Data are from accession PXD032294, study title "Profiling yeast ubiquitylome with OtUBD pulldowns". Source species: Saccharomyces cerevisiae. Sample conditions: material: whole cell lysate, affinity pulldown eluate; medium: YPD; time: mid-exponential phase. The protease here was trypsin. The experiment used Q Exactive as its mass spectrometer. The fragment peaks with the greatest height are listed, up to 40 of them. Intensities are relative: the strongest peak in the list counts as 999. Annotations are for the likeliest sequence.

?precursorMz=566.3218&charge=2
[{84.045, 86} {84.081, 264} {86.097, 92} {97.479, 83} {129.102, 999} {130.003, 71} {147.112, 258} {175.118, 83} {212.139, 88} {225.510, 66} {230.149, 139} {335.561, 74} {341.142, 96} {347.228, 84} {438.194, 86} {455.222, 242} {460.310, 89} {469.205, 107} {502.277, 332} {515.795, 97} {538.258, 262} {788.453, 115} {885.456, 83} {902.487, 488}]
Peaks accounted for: y1 at 147.112 | y3 at 347.228 | y4 at 460.310 | y7 at 788.453 | y8 at 902.487 | y9^2 at 515.795 | b2 at 230.149 | y1-H2O at 129.102 | y8-NH3 at 885.456 | b2-H2O at 212.139 | immonium E-H2O at 84.045 | immonium K-NH3 at 84.081 | immonium L/I at 86.097
Leading candidate: TKNAQEITVK (prob. 99%)
Modifications: none | Formula: C48H86N14O17 | Calculated monoisotopic mass: 1130.6295 Da | Explained intensity: 66% | Cleavages seen: 6 of 9 | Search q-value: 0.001 | Organism: Saccharomyces cerevisiae | Observed mass: 1130.629 Da | Stretches of unproven order: A4-E6, T8-V9